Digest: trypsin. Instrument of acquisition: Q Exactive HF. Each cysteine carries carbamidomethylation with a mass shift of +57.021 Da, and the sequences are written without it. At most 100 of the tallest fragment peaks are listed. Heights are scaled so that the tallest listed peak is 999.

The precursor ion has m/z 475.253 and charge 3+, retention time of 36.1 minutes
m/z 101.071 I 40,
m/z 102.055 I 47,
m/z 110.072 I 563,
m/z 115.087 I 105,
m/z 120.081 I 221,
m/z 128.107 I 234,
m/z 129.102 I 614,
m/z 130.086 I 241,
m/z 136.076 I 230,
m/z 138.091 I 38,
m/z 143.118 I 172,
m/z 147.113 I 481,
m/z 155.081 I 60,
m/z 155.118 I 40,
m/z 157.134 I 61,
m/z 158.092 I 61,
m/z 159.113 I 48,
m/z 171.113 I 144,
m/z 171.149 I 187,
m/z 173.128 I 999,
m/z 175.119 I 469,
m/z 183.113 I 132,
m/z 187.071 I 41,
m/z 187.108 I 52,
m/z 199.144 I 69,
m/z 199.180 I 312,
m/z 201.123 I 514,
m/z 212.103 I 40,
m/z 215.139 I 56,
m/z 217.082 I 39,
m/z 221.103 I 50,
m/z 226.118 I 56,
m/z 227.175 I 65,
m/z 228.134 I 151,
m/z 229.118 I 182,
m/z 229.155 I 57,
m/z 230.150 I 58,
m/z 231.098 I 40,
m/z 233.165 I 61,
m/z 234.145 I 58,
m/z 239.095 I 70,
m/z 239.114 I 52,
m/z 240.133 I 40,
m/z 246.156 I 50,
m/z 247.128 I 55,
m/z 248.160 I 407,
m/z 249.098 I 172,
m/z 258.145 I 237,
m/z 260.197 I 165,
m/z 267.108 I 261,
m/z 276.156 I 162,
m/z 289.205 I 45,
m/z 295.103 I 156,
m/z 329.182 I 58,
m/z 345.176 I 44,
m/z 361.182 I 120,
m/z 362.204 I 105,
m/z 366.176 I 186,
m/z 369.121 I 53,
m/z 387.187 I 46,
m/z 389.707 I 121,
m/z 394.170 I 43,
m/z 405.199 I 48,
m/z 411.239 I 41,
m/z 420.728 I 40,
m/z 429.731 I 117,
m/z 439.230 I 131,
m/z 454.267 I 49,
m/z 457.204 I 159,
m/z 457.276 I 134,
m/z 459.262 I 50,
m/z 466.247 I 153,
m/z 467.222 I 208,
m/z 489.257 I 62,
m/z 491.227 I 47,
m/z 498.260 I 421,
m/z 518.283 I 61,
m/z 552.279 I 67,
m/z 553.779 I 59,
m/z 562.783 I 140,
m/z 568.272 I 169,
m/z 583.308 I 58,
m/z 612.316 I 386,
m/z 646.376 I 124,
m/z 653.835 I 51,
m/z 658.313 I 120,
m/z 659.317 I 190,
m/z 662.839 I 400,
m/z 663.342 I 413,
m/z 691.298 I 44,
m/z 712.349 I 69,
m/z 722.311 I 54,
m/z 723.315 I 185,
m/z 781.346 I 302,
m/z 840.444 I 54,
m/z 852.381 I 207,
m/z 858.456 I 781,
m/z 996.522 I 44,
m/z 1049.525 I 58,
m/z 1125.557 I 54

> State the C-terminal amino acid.
Residue: lysine (K).

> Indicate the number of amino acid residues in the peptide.
The peptide is 12 residues long.

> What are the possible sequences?
VTVEHPDKLEEK
Estimated confidence: 99%
Competing matches: none close

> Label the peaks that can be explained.
102.055  imm(E)
110.072  imm(H)
129.102  y1-H2O
130.086  y1-NH3
147.113  y1
173.128  a2
183.113  b2-H2O
201.123  b2
229.118  int(VE)
239.114  int(EH-CO)
249.098  int(EH-H2O)
258.145  y2-H2O
267.108  int(EH)
276.156  y2
366.176  int(VEH)
387.187  y3-H2O
405.199  y3
420.728  y7-H2O++
429.731  y7++
454.267  int(PDKL)
467.222  int(TVEH)
489.257  y8-H2O++
498.260  y8++
518.283  y4
553.779  y9-H2O++
562.783  y9++
583.308  int(PDKLE)
612.316  y10++
646.376  y5
653.835  y11-H2O++
662.839  y11++
663.342  b6
712.349  int(PDKLEE)
840.444  y7-H2O
858.456  y7